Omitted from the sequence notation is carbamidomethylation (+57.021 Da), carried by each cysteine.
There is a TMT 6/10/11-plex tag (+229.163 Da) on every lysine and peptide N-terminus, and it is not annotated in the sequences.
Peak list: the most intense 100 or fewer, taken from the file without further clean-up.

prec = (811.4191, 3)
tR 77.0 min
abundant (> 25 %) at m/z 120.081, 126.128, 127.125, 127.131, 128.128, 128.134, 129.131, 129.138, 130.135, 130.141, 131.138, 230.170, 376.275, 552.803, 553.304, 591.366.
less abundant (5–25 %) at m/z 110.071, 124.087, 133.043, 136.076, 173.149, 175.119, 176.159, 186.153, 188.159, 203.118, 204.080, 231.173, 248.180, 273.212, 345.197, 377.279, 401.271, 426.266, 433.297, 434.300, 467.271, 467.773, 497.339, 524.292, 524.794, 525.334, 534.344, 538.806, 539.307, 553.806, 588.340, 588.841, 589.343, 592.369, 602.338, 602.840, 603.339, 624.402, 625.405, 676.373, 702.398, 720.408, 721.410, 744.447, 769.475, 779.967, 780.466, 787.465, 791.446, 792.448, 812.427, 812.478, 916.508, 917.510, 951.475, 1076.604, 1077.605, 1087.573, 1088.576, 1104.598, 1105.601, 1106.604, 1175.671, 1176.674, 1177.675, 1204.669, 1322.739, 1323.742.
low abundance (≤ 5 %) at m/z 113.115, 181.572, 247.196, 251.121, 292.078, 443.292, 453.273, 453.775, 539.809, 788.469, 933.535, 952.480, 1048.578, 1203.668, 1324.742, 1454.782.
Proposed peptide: GRVVYENGVFMCAEGTGK
Confidence: secure
Precursor mass error: -1.6 ppm
Backbone bonds with an ion: 12 of 17
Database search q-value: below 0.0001
Stretches of unproven order: G1-R2, V3-E6, F10-M11
Ion assignments:
| m/z | ion |
|---|---|
| 230.170 | tag ion |
| 130.135 | tag reporter |
| 126.128 | tag reporter |
| 127.125 | tag reporter |
| 131.138 | tag reporter |
| 127.131 | tag reporter |
| 128.128 | tag reporter |
| 129.131 | tag reporter |
| 129.138 | tag reporter |
| 128.134 | tag reporter |
| 130.141 | tag reporter |
| 376.275 | y1 |
| 553.304 | b8^2+ 13C |
| 120.081 | immonium F |
| 552.803 | b8^2+ |
| 591.366 | y4 |
| 433.297 | y2 |
| 1175.671 | a9 |
| 1176.674 | a9 13C |
| 1105.601 | b8 13C |
| 624.402 | b4-NH3 |
| 553.806 | b8^2+ 13C2 |
| 136.076 | immonium Y |
| 524.292 | b7^2+ |
| 602.338 | b9^2+ |
| 1104.598 | b8 |
| 720.408 | y5 |
| 602.840 | b9^2+ 13C |
| 524.794 | b7^2+ 13C |
| 791.446 | y6 |
| 525.334 | b3-NH3 |
| 592.369 | y4 13C |
| 231.173 | tag ion 13C |
| 534.344 | y3 |
| 1177.675 | a9 13C2 |
| 792.448 | y6 13C |
| 1076.604 | a8 |
| 434.300 | y2 13C |
| 1077.605 | a8 13C |
| 625.405 | b4-NH3 13C |
| 1106.604 | b8 13C2 |
| 133.043 | immonium C(cam) |
| 1204.669 | b9 13C |
| 951.475 | y7 |
| 467.271 | b6^2+ |
| 467.773 | b6^2+ 13C |
| 1087.573 | b8-NH3 |
| 721.410 | y5 13C |
| 603.339 | b9^2+ 13C2 |
| 787.465 | b5-NH3 |
| 426.266 | b2-NH3 |
| 702.398 | y5-H2O |
| 377.279 | y1 13C |
| 916.508 | b6-NH3 |
| 1088.576 | b8-NH3 13C |
| 917.510 | b6-NH3 13C |
| 933.535 | b6 |
| 1203.668 | b9 |
| 952.480 | y7 13C |
| 443.292 | b2 |
| 788.469 | b5-NH3 13C |

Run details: Organism of origin: Mus musculus. Experimental condition: strain: C57BL/6J background; material: hippocampus; time: postnatal day 20; extract: total proteome (phospho-enrichment flow-through), high-pH reversed-phase fraction; tmt mix: 5 control and 5 Ndr1/2 double knockout hippocampi; fraction: high-pH fraction 4. The enzyme used for digestion was trypsin. Instrument: Orbitrap Eclipse (fragmentation by HCD).